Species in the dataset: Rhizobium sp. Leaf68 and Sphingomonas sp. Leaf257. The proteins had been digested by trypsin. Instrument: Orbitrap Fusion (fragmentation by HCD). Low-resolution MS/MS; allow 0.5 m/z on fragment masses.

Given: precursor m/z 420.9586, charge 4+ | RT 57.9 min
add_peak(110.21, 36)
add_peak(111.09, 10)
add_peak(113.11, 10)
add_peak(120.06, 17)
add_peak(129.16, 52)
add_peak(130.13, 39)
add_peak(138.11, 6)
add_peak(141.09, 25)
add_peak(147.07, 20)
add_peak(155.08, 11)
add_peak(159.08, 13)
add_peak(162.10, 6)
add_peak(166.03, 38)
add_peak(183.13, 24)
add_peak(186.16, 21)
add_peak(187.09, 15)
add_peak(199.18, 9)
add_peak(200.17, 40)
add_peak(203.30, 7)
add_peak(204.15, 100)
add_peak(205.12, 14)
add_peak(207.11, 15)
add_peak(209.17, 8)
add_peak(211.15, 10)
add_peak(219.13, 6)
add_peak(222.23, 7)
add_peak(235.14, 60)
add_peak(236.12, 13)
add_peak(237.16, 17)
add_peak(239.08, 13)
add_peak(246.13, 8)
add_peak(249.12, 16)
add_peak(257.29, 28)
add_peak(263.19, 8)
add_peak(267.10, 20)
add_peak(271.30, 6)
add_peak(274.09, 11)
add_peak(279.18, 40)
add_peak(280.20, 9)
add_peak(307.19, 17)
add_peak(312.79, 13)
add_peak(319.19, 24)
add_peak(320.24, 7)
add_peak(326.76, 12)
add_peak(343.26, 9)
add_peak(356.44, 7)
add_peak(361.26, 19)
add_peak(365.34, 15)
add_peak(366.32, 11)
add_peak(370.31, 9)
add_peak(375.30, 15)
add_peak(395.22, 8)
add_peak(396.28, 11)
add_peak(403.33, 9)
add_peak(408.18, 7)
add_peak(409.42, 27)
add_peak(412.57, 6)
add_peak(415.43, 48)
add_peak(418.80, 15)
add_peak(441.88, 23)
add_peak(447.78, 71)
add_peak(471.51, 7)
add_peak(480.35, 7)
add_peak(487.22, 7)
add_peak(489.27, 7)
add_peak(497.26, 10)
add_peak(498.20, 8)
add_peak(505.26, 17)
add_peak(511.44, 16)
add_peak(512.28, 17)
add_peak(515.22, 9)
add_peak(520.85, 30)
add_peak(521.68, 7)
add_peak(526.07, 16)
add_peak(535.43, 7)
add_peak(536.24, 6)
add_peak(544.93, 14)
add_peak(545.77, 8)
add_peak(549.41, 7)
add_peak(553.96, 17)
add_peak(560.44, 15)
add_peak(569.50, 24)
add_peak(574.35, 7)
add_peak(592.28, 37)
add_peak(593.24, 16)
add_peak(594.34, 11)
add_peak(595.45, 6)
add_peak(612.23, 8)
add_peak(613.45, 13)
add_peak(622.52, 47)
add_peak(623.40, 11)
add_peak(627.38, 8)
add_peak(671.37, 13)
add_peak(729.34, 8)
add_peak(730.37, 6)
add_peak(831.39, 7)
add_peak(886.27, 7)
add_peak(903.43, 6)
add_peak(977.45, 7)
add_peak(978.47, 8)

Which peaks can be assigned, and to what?
147.07 = y1, 204.15 = y2, 319.19 = y3, 505.26 = y4, 592.28 = y5, 729.34 = y6, 365.34 = y6^2, 977.45 = y8, 489.27 = y8^2, 326.76 = y8^3, 553.96 = y9^2, 622.52 = y10^2, 447.78 = y11^3, 129.16 = y1-H2O, 186.16 = y2-H2O, 487.22 = y4-H2O, 574.35 = y5-H2O, 211.15 = b2-NH3, 200.17 = a2, 415.43 = y10^3 or y7^2, 110.21 = immonium H, 120.06 = immonium F, 159.08 = immonium W, 593.24 = y5 isotope

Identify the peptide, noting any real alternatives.
NLLPHEFTHSWDGK (firm)

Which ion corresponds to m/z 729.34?
m/z 729.34, ion y6, the last 6 residues (HSWDGK), charge 1+.

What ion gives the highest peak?
m/z 204.15 represents y2, namely the last 2 residues (GK), charge 1+.